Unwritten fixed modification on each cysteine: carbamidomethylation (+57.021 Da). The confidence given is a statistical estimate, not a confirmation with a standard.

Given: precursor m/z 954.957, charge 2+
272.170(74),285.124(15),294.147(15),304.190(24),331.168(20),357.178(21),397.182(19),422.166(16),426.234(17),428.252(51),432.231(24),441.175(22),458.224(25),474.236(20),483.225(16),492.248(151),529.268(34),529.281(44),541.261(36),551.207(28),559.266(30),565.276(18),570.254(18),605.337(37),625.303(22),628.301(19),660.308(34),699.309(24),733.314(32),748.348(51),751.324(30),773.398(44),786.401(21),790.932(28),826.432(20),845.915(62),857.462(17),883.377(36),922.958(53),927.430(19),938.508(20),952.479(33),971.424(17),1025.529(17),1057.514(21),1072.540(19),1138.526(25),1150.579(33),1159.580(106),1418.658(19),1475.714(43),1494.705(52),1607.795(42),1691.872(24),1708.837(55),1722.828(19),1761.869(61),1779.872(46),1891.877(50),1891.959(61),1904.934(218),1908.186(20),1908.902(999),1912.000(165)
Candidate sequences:
#1 WPEGEVADSSFVIPTM(ox)K 90%
Modifications: oxidation on M16; Elemental formula: C86H129N19O28S; Bonds covered: 6 of 16; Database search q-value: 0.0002; Taxon: Caulobacter vibrioides; Order not shown by the fragments: P2-D8, S10-V12, P14-T15, M16-K17
Marked peaks: 1908.902 precursor | 492.248 y4 | 922.958 precursor-CH4SO²⁺ | 428.252 y4-CH4SO | 605.337 y5 | 474.236 y4-H2O | 938.508 y8 | 1722.828 y16 | 971.424 b9 | 1025.529 y9 | 294.147 y2

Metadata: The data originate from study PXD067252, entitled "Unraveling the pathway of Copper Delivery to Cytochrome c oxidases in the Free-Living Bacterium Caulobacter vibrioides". The sample material stems from Caulobacter vibrioides NA1000. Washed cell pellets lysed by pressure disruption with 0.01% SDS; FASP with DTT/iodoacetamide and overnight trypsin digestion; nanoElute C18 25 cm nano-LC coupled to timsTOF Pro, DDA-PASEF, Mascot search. Conditions of this sample: strain: NA1000; material: whole cells. Enzymatic digestion was performed using trypsin. Spectra from timsTOF Pro.